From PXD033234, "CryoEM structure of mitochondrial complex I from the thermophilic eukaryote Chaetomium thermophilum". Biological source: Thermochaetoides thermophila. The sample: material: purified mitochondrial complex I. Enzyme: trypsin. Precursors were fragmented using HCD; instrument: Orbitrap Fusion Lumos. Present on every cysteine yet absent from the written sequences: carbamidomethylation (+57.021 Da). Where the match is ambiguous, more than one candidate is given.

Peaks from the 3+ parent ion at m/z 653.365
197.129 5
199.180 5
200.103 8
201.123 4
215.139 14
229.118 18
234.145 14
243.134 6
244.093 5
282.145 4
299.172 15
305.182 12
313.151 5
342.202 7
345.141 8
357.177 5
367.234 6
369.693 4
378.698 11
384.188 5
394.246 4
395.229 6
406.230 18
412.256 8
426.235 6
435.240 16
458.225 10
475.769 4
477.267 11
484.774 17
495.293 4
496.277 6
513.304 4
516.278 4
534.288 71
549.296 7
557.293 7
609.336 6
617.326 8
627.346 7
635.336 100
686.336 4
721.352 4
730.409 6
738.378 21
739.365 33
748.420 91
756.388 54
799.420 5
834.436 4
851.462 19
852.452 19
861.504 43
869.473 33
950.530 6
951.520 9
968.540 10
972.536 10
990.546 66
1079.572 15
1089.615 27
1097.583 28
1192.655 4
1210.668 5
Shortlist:
- QAVITNELVEIITGATASK (99%)
Molecular formula: C85H148N22O30
Intensity explained: 89%
Backbone bonds with an ion: 16 of 18
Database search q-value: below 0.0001
Protein match: ATP synthase subunit gamma (CTHT_0057740, G0SCM3)
Location: 278-296
Taxon: Chaetomium thermophilum
Measured neutral mass: 1957.073 Da
Residues the ladder does not order: Q1-A2, S18-K19
Explained peaks:
m/z 635.336: y7
m/z 748.420: y8
m/z 534.288: y6
m/z 990.546: y10
m/z 756.388: b7
m/z 861.504: y9
m/z 869.473: b8
m/z 739.365: b7-NH3
m/z 1097.583: b10
m/z 1089.615: y11
m/z 738.378: b7-H2O
m/z 851.462: b8-H2O
m/z 852.452: b8-NH3
m/z 406.230: y4
m/z 229.118: int. VE
m/z 299.172: b3
m/z 1079.572: b10-H2O
m/z 215.139: int. IT
m/z 234.145: y2
m/z 305.182: y3
m/z 477.267: y5
m/z 972.536: y10-H2O
m/z 458.225: int. ITNE
m/z 968.540: b9
m/z 951.520: b9-NH3
m/z 200.103: b2
m/z 412.256: b4
m/z 345.141: int. TNE
m/z 617.326: y7-H2O
m/z 627.346: b6
m/z 342.202: int. ELV
m/z 730.409: y8-H2O
m/z 243.134: int. EL
m/z 395.229: b4-NH3
m/z 496.277: b5-NH3
m/z 609.336: b6-H2O
m/z 950.530: b9-H2O
m/z 357.177: int. NEL
m/z 197.129: int. IT-H2O
m/z 244.093: int. NE
m/z 1210.668: b11
m/z 513.304: b5
m/z 1192.655: b11-H2O
m/z 495.293: b5-H2O
m/z 516.278: y6-H2O
m/z 394.246: b4-H2O
m/z 282.145: b3-NH3
m/z 201.123: int. VE-CO